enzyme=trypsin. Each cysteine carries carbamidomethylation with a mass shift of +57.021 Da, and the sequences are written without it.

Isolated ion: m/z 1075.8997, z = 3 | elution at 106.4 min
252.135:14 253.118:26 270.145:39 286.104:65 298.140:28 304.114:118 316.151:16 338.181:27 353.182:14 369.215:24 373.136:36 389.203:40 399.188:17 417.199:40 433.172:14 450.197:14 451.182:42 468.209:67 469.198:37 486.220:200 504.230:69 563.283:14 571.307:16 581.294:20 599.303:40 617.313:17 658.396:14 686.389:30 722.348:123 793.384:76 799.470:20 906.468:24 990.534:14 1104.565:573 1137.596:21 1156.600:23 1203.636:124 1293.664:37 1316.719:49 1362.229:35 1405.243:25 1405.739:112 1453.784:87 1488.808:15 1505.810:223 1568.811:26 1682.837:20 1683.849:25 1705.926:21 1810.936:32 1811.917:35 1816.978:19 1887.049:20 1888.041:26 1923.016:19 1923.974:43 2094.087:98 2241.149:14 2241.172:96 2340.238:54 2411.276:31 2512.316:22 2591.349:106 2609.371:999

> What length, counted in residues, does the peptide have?
30 residues in total.

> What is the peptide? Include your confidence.
STDISIPTAVFGLIQNDHLVPTLAPTGEYR
Confidence: secure
Other contenders: nothing close

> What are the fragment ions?
y2+ = 338.181 | y6+ = 722.348 | y7+ = 793.384 | y8+ = 906.468 | y10+ = 1104.565 | y11+ = 1203.636 | y12+ = 1316.719 | y13+ = 1453.784 | y14+ = 1568.811 | y15+ = 1682.837 | y17+ = 1923.974 | y19+ = 2094.087 | y20+ = 2241.172 | y21+ = 2340.238 | y22+ = 2411.276 | y23+ = 2512.316 | y24+ = 2609.371 | y26++ = 1405.243 | b3+ = 304.114 | b4+ = 417.199 | b5+ = 504.230 | b6+ = 617.313 | y3-NH3+ = 450.197 | y24-H2O+ = 2591.349 | b3-H2O+ = 286.104 | b4-H2O+ = 399.188 | b5-H2O+ = 486.220 | b6-H2O+ = 599.303 | a4+ = 389.203 | int(PTA-H2O) = 252.135 | int(PTA) = 270.145 | int(DIS-H2O) = 298.140 | int(DIS) = 316.151 | int(PTAV) = 369.215 | int(TGEY) = 451.182 | y15+ M+1 = 1683.849

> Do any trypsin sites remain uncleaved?
There are none.

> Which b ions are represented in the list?
b3, b4, b5 and b6.

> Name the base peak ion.
m/z 2609.371, ion y24+, the last 24 residues (PTAVFGLIQNDHLVPTLAPTGEYR), charge 1+.

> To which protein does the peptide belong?
Glutamine synthetase (SMACR_07837, A0A8S8ZSJ5), residues 485 to 514.